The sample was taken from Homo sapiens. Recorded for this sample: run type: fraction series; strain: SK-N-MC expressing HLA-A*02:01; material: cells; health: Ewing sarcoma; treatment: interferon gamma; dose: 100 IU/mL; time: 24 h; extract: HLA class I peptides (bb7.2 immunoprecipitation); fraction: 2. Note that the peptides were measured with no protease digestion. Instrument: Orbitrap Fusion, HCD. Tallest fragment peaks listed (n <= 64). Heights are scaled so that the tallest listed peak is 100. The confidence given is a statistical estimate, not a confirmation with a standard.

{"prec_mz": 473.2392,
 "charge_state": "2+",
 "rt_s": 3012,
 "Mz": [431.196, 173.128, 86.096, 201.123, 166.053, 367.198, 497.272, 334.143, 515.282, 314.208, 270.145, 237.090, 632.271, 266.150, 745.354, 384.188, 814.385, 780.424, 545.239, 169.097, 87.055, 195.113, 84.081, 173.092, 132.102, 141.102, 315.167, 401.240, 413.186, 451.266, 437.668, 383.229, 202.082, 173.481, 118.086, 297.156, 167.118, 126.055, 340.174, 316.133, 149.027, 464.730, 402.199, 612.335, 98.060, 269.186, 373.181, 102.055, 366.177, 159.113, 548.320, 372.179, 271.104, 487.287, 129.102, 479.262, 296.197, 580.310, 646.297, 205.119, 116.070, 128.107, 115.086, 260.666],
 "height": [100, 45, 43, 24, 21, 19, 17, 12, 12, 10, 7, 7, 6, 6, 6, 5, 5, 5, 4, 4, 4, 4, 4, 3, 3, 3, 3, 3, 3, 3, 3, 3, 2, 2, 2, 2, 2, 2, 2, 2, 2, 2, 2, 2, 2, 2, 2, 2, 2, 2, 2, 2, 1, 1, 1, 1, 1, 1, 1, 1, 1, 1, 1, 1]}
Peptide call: SLISNPPAM[+15.9949], 0.99
PTMs: oxidation on M9 | Formula: C40H68N10O14S | Monoisotopic mass: 944.4637 Da | Precursor mass error: +0.1 ppm | Cleavages seen: 7 of 8 | From protein: Nck-associated protein 1-like (NCKAP1L, P55160) | Species: Homo sapiens | Measured neutral mass: 944.464 Da
Peak identities: 86.096 [immonium L/I], 87.055 [immonium N], 102.055 [y1-CH4SO], 141.102 [int. PA-CO], 166.053 [y1], 167.118 [int. PP-CO], 169.097 [int. PA], 173.092 [y2-CH4SO], 173.128 [a2], 195.113 [int. PP], 201.123 [b2], 202.082 [int. SN], 237.090 [y2], 266.150 [int. PPA], 270.145 [y3-CH4SO], 296.197 [b3-H2O], 297.156 [int. ISN-H2O], 314.208 [b3], 315.167 [int. ISN], 316.133 [y3-H2O], 334.143 [y3], 367.198 [y4-CH4SO], 383.229 [b4-H2O], 401.240 [b4], 413.186 [y4-H2O], 431.196 [y4], 464.730 [precursor-NH3 2+], 487.287 [a5], 497.272 [b5-H2O], 515.282 [b5], 545.239 [y5], 612.335 [b6], 632.271 [y6], 745.354 [y7], 780.424 [b8]